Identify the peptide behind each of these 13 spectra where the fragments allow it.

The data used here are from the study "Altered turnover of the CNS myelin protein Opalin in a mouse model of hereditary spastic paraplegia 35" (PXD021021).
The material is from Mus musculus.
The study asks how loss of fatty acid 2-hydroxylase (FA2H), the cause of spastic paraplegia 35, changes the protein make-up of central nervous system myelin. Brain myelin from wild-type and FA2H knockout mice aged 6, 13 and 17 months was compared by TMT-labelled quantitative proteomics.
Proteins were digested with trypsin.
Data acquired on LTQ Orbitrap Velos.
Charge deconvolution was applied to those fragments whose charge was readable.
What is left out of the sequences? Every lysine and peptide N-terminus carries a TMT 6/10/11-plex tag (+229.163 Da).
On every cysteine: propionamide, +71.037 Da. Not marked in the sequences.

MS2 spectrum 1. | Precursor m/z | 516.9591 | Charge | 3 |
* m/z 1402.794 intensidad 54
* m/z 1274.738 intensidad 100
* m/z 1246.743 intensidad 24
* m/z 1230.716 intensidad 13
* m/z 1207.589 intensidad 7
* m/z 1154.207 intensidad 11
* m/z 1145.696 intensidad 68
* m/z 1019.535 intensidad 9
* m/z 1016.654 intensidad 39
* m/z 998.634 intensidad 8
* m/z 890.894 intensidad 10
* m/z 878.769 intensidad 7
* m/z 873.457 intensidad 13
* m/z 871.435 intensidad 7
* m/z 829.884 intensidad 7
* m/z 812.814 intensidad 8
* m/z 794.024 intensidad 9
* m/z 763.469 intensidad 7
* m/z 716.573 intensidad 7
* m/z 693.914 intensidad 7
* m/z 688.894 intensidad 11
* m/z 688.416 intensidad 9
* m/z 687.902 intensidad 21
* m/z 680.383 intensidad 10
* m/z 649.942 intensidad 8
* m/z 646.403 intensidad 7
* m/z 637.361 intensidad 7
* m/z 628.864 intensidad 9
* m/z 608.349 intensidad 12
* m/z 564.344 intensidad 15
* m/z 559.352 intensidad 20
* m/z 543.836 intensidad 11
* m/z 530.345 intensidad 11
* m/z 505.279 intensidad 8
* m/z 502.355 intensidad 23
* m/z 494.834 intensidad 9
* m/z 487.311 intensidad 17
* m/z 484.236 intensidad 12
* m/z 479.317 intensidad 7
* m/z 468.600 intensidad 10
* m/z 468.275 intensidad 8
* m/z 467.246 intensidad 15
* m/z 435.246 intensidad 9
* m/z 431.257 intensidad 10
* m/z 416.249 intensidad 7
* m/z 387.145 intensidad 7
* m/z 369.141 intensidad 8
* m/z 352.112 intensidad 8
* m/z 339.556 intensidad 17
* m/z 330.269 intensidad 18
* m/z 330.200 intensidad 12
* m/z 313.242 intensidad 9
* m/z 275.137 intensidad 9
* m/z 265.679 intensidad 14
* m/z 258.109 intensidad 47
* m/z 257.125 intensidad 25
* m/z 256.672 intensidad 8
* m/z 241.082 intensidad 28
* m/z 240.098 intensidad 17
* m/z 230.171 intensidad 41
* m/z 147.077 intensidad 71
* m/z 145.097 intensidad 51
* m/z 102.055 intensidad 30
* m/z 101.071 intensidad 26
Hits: unidentified

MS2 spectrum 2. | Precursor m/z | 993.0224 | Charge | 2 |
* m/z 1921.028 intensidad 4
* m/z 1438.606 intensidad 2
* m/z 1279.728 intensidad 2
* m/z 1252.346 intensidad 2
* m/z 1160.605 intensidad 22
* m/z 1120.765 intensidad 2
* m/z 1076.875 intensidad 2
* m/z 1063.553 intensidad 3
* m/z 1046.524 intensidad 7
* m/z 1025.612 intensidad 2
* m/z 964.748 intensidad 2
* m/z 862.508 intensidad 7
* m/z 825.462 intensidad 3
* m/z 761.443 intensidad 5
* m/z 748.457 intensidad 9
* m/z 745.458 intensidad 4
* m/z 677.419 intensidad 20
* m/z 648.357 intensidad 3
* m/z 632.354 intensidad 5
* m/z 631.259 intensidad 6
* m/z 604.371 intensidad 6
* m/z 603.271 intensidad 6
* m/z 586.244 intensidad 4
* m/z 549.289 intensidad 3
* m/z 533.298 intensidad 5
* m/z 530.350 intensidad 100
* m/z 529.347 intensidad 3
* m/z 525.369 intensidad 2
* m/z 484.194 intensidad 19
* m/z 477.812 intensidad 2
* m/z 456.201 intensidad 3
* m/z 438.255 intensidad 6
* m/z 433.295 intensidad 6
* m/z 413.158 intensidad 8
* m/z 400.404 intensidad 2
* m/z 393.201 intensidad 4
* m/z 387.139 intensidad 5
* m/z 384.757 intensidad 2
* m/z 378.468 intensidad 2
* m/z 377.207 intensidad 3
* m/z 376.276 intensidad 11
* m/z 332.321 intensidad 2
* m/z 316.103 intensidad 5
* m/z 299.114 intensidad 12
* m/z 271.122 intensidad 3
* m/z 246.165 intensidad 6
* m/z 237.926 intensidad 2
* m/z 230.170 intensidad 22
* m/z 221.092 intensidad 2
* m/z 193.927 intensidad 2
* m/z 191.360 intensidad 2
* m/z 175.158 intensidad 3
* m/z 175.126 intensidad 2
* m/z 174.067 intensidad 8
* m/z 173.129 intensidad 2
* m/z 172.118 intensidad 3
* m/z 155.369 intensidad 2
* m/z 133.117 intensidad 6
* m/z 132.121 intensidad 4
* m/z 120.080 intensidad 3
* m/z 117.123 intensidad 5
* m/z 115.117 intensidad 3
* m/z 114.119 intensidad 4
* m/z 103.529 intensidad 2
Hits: no confident match

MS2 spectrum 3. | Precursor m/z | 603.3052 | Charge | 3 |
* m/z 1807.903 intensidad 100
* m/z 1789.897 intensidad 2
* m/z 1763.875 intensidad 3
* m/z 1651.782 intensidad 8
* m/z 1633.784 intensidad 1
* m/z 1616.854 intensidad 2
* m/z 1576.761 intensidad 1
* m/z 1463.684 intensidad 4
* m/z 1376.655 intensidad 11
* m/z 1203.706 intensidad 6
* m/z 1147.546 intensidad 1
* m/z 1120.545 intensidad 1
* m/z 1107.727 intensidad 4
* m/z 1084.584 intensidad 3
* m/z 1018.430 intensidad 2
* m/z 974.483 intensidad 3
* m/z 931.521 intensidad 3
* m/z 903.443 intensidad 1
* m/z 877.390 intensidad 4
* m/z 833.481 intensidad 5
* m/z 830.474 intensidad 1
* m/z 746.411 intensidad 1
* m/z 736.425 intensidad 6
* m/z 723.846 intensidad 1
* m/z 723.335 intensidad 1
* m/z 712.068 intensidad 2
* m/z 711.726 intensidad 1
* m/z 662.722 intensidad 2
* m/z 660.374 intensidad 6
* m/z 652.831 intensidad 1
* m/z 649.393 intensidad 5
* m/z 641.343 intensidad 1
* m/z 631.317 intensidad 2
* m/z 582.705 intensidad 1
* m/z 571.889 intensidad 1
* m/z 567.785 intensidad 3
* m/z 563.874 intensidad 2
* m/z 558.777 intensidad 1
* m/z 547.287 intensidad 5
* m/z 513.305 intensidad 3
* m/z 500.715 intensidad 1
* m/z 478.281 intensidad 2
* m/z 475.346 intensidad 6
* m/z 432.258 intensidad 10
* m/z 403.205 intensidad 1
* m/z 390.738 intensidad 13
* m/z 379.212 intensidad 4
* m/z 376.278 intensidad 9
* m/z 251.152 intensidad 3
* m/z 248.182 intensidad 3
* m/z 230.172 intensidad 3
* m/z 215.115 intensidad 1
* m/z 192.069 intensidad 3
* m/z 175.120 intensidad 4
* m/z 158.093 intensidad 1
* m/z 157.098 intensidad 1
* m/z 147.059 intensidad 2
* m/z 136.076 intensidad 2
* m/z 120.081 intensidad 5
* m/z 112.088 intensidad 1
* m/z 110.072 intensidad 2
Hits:
- YGPASEEVQADSGIR (prob. 45%)
What each peak is: Imm-R-NH3 (112.09), Imm-Y (136.08), y1-NH3 (158.09), y1 (175.12), intact tag (230.17), y4 (432.26), y5 (547.29), y12++ (631.32), y9 (974.48), b11 (1376.66), b12 (1463.68), b14 (1633.78), precursor (1807.90)

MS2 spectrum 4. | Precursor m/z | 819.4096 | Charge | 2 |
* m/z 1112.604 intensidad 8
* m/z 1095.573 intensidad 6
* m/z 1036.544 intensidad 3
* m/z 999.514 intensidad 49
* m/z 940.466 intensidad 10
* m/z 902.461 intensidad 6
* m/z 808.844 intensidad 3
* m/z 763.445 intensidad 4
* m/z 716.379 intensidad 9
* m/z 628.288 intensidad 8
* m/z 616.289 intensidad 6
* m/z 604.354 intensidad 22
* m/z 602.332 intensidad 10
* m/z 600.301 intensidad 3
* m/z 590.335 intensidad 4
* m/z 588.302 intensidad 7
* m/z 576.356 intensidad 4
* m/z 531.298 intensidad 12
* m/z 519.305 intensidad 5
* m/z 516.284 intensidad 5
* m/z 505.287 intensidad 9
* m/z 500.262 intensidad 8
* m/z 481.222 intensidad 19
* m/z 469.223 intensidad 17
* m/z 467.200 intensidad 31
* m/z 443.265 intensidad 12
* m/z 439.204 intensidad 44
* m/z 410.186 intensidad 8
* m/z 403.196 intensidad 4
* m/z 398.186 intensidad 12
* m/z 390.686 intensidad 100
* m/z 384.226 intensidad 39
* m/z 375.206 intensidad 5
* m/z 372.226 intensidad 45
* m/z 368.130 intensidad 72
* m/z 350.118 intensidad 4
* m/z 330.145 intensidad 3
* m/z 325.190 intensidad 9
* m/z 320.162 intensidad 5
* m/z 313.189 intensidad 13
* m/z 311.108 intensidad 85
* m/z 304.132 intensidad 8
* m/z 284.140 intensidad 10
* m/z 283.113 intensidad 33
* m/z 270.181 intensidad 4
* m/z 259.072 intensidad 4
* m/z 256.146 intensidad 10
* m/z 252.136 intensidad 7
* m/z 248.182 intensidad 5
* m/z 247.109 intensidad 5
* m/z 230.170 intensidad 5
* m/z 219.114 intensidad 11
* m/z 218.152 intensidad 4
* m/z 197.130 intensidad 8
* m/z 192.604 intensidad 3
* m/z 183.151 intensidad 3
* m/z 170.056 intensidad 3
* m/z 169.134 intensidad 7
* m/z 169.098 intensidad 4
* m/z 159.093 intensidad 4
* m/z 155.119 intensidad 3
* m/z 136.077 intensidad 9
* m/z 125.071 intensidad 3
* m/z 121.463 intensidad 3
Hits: no peptide assigned

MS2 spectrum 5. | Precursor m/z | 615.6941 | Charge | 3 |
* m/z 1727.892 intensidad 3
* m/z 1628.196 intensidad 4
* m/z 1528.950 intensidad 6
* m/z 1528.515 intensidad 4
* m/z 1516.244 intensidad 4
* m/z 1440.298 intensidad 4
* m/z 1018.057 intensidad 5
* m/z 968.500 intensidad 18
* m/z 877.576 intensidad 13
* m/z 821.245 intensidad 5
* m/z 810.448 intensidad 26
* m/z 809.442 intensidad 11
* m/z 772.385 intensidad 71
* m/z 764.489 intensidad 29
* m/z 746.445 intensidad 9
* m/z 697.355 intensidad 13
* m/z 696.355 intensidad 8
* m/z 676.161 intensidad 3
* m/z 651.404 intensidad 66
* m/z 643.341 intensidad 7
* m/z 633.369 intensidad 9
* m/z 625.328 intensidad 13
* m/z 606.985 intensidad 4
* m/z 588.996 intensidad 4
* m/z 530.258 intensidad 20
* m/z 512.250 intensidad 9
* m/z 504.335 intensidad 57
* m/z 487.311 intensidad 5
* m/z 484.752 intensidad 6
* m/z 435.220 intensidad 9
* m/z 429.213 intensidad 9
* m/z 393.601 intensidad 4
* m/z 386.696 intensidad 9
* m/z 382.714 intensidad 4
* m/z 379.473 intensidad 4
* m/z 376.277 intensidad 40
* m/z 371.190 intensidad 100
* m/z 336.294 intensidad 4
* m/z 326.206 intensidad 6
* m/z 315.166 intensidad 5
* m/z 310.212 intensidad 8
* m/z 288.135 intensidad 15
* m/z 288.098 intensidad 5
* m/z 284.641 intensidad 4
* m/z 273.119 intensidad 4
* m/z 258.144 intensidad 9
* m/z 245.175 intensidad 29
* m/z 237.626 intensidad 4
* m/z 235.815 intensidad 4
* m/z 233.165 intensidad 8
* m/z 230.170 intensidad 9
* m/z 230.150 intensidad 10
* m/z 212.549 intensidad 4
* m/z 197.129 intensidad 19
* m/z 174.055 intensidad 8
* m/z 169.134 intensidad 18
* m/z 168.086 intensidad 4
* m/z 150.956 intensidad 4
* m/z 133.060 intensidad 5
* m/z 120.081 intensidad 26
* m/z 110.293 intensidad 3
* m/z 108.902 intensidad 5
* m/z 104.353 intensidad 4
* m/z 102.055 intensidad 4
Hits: unassigned

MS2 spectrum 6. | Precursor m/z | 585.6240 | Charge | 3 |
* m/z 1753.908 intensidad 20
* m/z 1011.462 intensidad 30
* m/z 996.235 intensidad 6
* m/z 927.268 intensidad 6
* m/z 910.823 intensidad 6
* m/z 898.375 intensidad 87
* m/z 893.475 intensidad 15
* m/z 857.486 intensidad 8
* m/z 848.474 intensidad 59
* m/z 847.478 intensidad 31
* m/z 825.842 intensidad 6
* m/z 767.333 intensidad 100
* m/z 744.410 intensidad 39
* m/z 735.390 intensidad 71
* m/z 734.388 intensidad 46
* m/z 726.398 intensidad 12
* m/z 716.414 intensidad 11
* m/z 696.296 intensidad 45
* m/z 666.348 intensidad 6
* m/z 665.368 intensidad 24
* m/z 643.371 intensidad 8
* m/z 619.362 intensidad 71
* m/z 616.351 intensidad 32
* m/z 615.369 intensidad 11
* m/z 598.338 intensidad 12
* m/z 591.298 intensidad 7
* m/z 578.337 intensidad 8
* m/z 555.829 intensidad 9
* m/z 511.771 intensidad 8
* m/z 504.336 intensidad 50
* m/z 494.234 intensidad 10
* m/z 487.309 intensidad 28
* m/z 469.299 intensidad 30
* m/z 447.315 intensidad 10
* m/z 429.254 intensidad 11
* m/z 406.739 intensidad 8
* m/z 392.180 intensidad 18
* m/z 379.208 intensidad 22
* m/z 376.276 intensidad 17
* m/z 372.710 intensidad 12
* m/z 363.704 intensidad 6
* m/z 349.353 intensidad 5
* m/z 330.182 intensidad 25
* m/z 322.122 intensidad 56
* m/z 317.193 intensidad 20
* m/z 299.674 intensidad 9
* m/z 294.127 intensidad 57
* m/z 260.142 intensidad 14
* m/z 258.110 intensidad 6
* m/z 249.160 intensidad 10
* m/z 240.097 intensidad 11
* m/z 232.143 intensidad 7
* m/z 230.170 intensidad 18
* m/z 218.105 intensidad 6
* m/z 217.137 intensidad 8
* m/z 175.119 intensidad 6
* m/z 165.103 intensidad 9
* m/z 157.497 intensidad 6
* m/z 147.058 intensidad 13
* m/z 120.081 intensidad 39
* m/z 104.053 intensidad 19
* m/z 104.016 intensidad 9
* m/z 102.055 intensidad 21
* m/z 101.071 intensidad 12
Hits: unassigned

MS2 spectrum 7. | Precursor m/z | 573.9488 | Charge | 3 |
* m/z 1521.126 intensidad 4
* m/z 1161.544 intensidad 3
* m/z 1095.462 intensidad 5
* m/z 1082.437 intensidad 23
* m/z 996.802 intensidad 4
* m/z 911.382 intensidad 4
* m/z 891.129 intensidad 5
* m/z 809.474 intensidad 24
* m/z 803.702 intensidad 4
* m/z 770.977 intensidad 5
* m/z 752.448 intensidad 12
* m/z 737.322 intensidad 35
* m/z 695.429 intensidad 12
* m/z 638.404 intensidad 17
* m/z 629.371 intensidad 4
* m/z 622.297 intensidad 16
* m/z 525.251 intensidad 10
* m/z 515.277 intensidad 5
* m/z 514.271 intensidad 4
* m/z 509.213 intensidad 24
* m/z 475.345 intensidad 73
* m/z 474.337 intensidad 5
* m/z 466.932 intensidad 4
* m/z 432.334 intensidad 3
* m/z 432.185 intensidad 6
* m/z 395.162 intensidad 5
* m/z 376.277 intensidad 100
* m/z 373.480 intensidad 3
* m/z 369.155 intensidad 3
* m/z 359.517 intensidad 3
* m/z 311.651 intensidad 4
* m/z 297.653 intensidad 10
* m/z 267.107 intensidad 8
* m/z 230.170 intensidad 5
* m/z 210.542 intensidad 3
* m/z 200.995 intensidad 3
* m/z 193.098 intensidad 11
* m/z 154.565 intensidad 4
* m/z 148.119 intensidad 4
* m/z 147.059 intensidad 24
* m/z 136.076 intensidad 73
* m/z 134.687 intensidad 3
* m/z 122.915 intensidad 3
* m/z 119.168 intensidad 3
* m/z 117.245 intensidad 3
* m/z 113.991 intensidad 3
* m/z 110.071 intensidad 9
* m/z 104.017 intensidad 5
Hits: unassigned

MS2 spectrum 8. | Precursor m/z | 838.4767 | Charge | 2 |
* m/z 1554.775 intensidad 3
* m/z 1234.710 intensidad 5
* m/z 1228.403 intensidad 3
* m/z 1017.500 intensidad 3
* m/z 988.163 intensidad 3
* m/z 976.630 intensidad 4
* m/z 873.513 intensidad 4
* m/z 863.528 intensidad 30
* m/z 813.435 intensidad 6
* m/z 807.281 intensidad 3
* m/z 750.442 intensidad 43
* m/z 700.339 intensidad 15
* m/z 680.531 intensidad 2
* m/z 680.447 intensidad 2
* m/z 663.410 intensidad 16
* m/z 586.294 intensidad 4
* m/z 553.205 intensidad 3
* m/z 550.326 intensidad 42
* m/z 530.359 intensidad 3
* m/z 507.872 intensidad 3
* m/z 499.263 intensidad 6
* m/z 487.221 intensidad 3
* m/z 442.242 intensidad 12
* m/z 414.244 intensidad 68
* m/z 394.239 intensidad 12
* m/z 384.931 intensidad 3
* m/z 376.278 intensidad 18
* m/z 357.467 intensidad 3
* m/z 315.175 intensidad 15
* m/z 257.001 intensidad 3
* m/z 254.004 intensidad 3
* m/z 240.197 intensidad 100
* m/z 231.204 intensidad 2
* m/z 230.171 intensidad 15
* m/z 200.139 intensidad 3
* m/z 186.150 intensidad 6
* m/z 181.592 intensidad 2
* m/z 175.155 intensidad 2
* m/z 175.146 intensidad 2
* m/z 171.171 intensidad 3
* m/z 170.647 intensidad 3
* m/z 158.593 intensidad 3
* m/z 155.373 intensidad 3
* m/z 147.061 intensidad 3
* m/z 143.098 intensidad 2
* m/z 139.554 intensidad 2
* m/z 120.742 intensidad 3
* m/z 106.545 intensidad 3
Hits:
- WM(+15.99)HILLM(+15.99)NK (prob. 40%)
What each peak is: intact tag (230.17), y1 (376.28), y4 (750.44), b4 (813.44), y5 (863.53)

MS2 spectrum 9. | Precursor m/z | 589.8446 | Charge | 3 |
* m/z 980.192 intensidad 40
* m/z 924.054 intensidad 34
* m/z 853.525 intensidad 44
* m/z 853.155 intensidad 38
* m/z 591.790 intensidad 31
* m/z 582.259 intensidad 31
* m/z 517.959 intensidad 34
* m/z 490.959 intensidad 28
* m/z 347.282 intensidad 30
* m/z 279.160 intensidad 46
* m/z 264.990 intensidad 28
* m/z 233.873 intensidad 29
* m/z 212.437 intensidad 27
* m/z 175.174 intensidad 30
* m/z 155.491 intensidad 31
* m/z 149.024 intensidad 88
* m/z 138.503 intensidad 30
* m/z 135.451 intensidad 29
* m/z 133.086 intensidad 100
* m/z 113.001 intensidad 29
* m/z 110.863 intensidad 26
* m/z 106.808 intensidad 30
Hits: unknown

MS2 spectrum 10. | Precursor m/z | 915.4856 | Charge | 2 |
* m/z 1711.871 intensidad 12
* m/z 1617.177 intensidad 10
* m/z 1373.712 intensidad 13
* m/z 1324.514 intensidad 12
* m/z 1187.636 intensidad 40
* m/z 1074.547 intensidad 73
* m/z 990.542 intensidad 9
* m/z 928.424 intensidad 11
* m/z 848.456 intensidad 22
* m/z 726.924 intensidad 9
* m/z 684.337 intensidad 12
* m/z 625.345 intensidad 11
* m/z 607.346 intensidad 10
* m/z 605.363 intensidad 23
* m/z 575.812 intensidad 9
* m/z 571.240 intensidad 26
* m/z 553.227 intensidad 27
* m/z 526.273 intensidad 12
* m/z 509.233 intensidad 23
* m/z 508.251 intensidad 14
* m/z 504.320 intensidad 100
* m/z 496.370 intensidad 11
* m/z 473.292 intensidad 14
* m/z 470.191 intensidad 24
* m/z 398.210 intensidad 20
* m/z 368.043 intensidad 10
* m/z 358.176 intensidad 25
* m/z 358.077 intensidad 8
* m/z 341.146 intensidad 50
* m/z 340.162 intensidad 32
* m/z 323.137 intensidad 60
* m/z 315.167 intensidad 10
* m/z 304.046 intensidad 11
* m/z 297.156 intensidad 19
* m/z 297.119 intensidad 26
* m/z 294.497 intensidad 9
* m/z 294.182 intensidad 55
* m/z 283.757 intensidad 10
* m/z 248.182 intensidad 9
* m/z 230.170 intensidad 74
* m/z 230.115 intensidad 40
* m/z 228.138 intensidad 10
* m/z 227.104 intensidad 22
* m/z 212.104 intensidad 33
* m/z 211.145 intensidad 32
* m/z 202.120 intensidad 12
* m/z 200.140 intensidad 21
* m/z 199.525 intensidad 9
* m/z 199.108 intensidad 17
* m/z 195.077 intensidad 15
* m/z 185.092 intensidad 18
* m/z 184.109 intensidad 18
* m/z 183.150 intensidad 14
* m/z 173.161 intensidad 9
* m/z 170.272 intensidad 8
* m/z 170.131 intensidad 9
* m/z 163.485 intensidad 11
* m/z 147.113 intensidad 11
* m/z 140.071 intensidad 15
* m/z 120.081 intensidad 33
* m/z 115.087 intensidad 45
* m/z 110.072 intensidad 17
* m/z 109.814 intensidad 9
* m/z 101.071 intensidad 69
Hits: no confident match

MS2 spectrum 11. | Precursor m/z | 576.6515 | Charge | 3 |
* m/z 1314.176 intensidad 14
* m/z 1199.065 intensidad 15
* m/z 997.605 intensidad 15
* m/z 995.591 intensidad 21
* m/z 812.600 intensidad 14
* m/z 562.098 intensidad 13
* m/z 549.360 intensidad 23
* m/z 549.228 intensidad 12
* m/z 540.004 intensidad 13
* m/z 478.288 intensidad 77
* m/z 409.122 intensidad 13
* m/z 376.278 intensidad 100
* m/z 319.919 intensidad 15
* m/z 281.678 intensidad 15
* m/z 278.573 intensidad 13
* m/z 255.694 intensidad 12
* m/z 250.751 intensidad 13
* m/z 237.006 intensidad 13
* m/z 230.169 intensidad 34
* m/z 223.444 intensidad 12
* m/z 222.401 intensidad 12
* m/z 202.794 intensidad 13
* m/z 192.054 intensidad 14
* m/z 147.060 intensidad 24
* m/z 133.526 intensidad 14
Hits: no peptide assigned

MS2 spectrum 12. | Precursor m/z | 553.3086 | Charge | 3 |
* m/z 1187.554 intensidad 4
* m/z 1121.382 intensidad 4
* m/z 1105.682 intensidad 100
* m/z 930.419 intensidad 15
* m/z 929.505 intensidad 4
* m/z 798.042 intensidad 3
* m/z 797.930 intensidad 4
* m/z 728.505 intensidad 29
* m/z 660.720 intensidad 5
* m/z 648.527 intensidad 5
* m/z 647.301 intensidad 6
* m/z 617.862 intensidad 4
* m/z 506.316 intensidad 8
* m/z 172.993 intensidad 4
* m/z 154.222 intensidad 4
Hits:
- CQDAPDPVKR (prob. 55%)
What each peak is: y7++ (506.32), b3 (647.30), y4 (728.51), b6 (930.42)

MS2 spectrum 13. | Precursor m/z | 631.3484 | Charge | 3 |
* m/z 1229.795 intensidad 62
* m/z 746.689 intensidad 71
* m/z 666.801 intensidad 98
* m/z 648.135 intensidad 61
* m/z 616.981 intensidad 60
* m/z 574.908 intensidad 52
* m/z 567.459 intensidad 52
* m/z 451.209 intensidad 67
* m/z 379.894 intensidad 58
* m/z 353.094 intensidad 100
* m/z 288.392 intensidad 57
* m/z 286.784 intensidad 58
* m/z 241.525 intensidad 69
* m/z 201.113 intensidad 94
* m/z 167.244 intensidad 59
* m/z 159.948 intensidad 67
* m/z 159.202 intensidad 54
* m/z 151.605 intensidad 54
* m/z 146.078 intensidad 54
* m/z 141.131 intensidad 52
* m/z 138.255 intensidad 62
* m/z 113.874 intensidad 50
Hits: not identified